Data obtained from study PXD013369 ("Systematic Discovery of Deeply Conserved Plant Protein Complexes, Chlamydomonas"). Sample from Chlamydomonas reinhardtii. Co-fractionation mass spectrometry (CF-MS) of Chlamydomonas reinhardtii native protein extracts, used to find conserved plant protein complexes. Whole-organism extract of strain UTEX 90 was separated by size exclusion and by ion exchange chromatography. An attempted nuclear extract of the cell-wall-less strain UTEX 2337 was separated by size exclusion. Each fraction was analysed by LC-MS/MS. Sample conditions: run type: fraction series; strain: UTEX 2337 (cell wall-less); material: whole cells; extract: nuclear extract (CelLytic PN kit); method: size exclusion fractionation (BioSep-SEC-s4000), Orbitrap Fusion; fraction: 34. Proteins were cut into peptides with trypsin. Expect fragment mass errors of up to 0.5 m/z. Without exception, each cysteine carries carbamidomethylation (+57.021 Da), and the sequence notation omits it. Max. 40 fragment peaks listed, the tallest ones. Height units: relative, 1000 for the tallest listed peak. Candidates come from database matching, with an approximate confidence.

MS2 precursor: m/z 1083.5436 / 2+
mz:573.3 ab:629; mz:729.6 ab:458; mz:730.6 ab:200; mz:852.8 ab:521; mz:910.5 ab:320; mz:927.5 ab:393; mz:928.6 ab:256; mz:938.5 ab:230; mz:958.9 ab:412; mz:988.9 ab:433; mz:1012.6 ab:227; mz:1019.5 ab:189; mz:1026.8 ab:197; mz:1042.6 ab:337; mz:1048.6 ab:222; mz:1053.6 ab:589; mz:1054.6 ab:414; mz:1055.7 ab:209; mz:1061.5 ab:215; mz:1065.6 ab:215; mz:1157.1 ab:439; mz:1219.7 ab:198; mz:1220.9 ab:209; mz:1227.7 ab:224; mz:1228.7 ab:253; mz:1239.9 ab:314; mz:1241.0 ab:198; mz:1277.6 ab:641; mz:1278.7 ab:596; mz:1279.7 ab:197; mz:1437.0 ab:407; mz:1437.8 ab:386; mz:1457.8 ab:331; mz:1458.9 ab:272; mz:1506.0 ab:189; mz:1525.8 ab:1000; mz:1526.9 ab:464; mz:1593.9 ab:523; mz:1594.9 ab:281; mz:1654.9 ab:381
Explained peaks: y6 at 573.3 | y10 at 927.5 | y11 at 1042.6 | y13 at 1228.7 | y16 at 1525.8 | y17 at 1654.9 | b9 at 938.5 | b16 at 1593.9 | y10 isotope at 928.6 | y16 isotope at 1526.9 | b16 isotope at 1594.9
Potential peptides:
* VVTLVEPAESVDPDAAPGSNAK - very likely
Formula: C93H152N24O35
Precursor mass error: -5.8 ppm
Explained intensity: 34%
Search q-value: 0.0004
Protein: C2H2-type domain-containing protein (CHLRE_11g481115v5, A0A2K3D8R3)
Position in protein: 107-128
Observed mass: 2165.073 Da